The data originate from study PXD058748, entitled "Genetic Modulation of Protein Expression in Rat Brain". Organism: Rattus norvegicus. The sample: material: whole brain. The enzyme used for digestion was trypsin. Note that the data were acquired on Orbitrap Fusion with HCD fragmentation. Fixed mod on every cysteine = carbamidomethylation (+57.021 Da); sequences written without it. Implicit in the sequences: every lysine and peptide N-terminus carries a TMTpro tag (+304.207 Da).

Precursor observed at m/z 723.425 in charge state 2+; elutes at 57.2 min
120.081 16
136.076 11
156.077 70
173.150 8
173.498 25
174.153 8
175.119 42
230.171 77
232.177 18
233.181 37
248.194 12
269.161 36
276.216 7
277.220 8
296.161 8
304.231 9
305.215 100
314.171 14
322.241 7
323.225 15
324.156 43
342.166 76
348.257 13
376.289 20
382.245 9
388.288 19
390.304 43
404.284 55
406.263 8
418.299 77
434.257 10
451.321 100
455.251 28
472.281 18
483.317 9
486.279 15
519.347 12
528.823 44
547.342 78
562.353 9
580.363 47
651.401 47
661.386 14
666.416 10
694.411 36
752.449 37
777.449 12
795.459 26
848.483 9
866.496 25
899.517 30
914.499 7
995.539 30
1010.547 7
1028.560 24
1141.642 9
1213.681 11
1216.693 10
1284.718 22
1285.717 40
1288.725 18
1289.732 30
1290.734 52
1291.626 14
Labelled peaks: 451.32 -> y1 +K | 580.36 -> y2 +E | 651.40 -> y3 +A | 752.45 -> y4 +T | 899.52 -> y5 +F | 1028.56 -> y6 +E | 418.30 -> b1 +L | 547.34 -> b2 +E | 694.41 -> b3 +F | 795.46 -> b4 +T | 866.50 -> b5 +A | 995.54 -> b6 +E | 562.35 -> y2-H2O | 1010.55 -> y6-H2O | 777.45 -> b4-H2O | 848.48 -> b5-H2O | 390.30 -> a1 | 519.35 -> a2 | 666.42 -> a3 | 120.08 -> immonium F | 305.22 -> cleaved tag
Match: LEFTAEK
Est. probability: 99%
Lower-ranked matches: none
Chemical formula: C54[13C]14H110N10[15N]4O19 | Theoretical neutral mass: 1444.8423 Da | Explained intensity: 43% | Source protein: Nuclear pore complex protein Nup50 (Nup50, O08587) | Taxon: Rattus norvegicus